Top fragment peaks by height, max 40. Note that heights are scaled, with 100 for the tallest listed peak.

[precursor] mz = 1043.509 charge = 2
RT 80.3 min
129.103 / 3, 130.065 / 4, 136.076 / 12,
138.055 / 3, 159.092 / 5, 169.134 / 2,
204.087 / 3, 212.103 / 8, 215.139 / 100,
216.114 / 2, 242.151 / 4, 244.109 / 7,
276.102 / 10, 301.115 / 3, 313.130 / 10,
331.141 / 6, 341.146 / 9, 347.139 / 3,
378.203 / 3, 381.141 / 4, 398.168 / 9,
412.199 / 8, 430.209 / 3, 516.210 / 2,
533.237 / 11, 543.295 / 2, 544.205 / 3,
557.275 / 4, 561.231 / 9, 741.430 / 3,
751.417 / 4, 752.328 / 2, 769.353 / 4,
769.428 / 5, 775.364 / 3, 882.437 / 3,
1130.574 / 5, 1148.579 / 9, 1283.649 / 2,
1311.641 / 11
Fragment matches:
mz,ion
136.076,Imm-Y
159.092,Imm-W
212.103,int. PN
215.139,y_2
216.114,a_2
242.151,int. LQ
244.109,b_2
301.115,int. NEG
313.130,b_3-H2O
331.141,b_3
341.146,int. PNE
378.203,y_3
398.168,int. PNEG
412.199,b_4-H2O
430.209,b_4
543.295,b_5
561.231,int. PNEGY
775.364,y_7
1130.574,b_10-H2O
1148.579,b_10
1283.649,a_11
1311.641,b_11
Candidates, best first:
#1 GWSVLQADKYYPNEGYPV	strong
Modified residues: none | Calculated mass: 2084.9844 Da | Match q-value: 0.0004 | Termini: one end was not made by the enzyme | Residues whose order the peaks leave open: G1-W2, Q6-Y10, P12-G15, P17-V18

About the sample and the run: Cleaved with trypsin. Fragmentation: HCD; instrument: Orbitrap Fusion Lumos.